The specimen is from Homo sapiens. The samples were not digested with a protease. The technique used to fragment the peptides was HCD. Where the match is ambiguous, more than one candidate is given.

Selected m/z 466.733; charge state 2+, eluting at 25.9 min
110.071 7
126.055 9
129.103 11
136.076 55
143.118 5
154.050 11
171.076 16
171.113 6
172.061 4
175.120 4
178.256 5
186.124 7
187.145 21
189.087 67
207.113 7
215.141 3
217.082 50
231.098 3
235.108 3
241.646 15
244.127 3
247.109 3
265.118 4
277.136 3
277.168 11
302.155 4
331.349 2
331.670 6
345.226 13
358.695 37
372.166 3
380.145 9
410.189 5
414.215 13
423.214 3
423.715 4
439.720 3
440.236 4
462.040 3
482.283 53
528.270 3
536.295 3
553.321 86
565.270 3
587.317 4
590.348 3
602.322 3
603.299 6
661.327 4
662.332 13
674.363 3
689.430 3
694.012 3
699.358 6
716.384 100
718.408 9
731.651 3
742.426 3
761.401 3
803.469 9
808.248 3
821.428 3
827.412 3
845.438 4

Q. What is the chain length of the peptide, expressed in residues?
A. The peptide has 8 residues.

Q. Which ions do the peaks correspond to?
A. 345.226 [y3 +RGL] | 482.283 [y4 +H] | 241.646 [y4++] | 553.321 [y5 +A] | 277.168 [y5++] | 716.384 [y6 +Y] | 358.695 [y6++] | 423.214 [y7++ +E] | 217.082 [b2 +SE] | 380.145 [b3 +Y] | 171.113 [y2-H2O] | 536.295 [y5-NH3] | 699.358 [y6-NH3] | 827.412 [y7-H2O] | 414.215 [y7-H2O++] | 189.087 [a2] | 207.113 [int YA-CO] | 235.108 [int YA] | 372.166 [int YAH] | 528.270 [int YAHR] | 110.071 [immonium H] | 136.076 [immonium Y]

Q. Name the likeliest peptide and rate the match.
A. SEYAHRGL
Match probability: 0.99
Competing matches: none

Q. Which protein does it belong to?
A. Perilipin-3 (PLIN3, O60664), residues 93 to 100.